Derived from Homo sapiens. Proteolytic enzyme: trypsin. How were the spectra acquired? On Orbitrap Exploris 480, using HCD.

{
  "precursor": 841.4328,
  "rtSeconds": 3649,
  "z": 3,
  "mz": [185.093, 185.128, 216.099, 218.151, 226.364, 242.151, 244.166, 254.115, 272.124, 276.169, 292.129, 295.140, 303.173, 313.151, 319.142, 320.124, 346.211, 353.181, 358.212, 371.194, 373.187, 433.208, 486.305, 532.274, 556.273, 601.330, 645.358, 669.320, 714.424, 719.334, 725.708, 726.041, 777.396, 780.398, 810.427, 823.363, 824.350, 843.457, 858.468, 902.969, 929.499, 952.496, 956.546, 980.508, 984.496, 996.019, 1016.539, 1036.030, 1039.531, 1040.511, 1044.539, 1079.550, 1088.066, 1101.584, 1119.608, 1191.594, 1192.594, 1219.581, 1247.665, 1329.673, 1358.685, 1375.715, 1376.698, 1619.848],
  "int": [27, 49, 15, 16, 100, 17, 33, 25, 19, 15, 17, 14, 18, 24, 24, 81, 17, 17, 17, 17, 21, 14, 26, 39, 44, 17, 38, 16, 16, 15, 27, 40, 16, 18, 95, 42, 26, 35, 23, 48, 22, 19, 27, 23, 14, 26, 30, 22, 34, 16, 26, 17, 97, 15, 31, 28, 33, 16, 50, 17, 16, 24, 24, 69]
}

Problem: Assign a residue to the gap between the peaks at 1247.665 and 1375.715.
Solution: Gap of 128.050 observed, consistent with residue mass 128.059 for glutamine (Q).

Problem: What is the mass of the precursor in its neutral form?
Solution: 2521.277 Da, where the mass equals 3 times (m/z − 1.00728).

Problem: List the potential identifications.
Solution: ALYPSSVGQPFQGAYLEIN(deam)KNPK [secure]

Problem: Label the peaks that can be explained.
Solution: 185.093: int. PS; 185.128: b(2); 244.166: y(2); 254.115: int. PSS-H2O; 272.124: int. PSS; 292.129: int. GAY; 358.212: y(3); 371.194: int. PSSV; 373.187: int. QPF; 486.305: y(4); 532.274: b(5); 556.273: int. PSSVGQ; 601.330: y(5); 714.424: y(6); 725.708: y(20) 3+; 726.041: y(20) 3+ isotope; 810.427: y(14) 2+; 843.457: y(7); 902.969: y(16) 2+; 952.496: y(17) 2+; 956.546: y(8); 996.019: y(18) 2+; 1039.531: y(19) 2+; 1079.550: y(20)-NH3 2+; 1088.066: y(20) 2+; 1101.584: y(9)-H2O; 1119.608: y(9); 1247.665: y(11); 1358.685: y(12)-NH3; 1375.715: y(12); 1619.848: y(14)